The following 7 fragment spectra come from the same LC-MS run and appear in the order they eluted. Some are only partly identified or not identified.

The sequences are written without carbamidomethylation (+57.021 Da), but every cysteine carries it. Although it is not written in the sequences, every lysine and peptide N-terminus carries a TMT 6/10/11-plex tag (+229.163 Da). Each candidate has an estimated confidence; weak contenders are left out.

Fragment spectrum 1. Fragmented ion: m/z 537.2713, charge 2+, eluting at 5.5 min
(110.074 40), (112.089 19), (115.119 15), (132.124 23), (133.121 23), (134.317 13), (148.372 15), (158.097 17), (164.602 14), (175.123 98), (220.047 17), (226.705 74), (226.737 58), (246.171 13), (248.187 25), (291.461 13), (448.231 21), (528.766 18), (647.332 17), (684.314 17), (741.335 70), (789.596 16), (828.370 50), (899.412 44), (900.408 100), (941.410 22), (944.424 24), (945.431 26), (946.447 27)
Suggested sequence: none found

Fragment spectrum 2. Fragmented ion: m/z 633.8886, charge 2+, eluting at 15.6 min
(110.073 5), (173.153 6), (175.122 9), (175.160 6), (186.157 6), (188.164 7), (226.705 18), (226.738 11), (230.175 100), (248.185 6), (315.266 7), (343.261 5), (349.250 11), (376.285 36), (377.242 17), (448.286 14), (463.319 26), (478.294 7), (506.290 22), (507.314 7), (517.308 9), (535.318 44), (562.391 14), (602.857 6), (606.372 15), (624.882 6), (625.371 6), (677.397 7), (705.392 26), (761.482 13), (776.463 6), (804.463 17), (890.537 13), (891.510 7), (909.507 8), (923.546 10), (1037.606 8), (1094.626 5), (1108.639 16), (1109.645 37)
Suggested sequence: FEQAVSK (prob. 85%)
Mods: only the fixed ones
Precursor mass error: +19.0 ppm
Species: Arabidopsis thaliana
Peak identities:
230.175 intact tag
349.250 a1
376.285 y1
377.242 b1
463.319 y2
478.294 a2
506.290 b2
562.391 y3
624.882 precursor-H2O^2+
625.371 precursor-NH3^2+
677.397 a4
705.392 b4
761.482 y5
776.463 a5
804.463 b5
890.537 y6
891.510 b6

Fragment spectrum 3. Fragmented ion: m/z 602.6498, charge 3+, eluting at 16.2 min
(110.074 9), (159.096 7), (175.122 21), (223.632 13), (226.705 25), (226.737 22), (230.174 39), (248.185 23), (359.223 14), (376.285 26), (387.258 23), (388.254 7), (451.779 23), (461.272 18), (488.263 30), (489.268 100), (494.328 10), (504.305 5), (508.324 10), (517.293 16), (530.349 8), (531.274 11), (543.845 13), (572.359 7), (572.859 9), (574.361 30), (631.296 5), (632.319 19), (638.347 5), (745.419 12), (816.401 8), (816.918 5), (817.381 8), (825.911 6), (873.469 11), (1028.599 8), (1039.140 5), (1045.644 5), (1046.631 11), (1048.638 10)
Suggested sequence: GEDTLQVWSDRDR (prob. 90%)
Mods: only the fixed ones
Precursor mass error: +20.4 ppm
Peak identities:
159.096 Imm-W
175.122 y1
223.632 y3^2+
230.174 intact tag
388.254 a2
531.274 b3
631.296 y5-NH3
632.319 b4
638.347 y10^2+
745.419 b5
816.401 b12^2+
817.381 y6-NH3
873.469 b6

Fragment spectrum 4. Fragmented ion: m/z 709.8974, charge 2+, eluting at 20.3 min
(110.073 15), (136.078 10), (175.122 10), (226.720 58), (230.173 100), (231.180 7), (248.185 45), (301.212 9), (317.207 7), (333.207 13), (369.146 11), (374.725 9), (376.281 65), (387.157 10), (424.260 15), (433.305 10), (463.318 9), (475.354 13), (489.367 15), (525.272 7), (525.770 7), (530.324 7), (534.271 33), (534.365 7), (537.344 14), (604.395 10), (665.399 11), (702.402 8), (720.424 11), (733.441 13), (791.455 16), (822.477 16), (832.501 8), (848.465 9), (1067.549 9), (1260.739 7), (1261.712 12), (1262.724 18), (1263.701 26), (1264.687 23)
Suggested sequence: no confident match

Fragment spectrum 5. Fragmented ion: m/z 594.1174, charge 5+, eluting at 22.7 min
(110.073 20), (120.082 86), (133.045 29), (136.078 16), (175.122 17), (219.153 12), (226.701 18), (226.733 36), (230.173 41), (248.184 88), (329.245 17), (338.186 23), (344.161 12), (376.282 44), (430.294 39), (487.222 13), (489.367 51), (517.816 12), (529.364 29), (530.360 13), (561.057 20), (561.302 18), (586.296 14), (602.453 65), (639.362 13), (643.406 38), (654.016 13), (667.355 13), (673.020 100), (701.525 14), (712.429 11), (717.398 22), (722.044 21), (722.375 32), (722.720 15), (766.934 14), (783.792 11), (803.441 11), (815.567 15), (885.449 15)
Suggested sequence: unassigned

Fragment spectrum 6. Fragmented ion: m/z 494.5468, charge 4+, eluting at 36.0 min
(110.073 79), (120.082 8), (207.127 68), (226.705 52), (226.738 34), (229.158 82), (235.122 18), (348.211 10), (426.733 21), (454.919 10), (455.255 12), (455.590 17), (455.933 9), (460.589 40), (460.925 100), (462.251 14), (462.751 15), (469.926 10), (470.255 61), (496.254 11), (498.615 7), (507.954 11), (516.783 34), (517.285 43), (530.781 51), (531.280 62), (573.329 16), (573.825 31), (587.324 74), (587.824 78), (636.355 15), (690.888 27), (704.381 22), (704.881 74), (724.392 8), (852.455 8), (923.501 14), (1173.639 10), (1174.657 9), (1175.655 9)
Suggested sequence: no peptide assigned

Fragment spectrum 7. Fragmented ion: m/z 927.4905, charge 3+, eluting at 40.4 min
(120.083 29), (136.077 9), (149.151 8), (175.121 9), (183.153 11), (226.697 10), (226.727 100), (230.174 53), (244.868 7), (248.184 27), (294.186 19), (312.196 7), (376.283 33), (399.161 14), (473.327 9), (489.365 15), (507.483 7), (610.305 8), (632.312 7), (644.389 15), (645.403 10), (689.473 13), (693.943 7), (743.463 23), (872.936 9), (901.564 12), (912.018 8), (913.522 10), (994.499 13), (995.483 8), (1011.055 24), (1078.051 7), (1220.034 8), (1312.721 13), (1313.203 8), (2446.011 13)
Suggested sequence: unassigned

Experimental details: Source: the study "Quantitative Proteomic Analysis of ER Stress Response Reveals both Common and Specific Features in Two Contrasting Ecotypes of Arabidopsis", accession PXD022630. Origin (species): Arabidopsis thaliana. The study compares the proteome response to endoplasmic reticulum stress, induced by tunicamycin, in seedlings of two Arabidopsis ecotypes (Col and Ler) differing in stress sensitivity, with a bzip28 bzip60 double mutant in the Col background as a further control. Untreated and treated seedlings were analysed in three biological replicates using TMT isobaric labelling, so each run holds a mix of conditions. Sample details: material: whole seedlings. Protease used: trypsin. The peptide ions were fragmented by HCD; the mass spectrometer was Q Exactive.